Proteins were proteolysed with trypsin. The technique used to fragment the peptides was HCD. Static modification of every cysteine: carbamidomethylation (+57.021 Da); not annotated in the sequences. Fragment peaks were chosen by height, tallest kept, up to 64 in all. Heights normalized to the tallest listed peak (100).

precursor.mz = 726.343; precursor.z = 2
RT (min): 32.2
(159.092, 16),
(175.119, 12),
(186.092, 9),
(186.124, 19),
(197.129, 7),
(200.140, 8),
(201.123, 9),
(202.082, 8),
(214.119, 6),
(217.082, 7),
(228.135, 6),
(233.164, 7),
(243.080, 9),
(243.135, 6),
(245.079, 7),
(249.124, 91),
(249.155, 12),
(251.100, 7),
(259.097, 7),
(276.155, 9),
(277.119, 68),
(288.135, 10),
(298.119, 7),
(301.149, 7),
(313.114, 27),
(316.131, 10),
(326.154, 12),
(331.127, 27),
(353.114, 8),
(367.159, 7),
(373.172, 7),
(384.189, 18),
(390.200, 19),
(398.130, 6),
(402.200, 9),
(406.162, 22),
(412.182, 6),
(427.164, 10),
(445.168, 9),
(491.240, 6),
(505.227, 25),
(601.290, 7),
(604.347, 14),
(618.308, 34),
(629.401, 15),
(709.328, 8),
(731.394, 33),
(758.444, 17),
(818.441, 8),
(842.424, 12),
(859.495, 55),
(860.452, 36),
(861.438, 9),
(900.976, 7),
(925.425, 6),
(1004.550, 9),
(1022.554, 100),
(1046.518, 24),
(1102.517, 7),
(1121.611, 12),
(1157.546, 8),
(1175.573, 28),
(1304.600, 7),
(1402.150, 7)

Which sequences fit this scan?
FEEWEILDNEK
ID confidence: confident

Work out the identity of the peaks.
159.092 = Imm-W, 243.135 = int. EI, 249.124 = a_2, 276.155 = y_2, 277.119 = b_2, 288.135 = int. EW-CO, 298.119 = int. EW-H2O, 301.149 = y_5-NH3²⁺, 316.131 = int. EW, 373.172 = y_3-NH3, 390.200 = y_3, 406.162 = b_3, 505.227 = y_4, 601.290 = y_5-NH3, 618.308 = y_5, 731.394 = y_6, 842.424 = y_7-H2O, 1046.518 = y_8, 1157.546 = y_9-H2O, 1175.573 = y_9, 1304.600 = y_10

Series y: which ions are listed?
y2, y3, y4, y5, y6, y8, y9 and y10.

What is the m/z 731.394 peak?
The m/z 731.394 peak is y_6, meaning the last 6 residues (ILDNEK), charge 1+.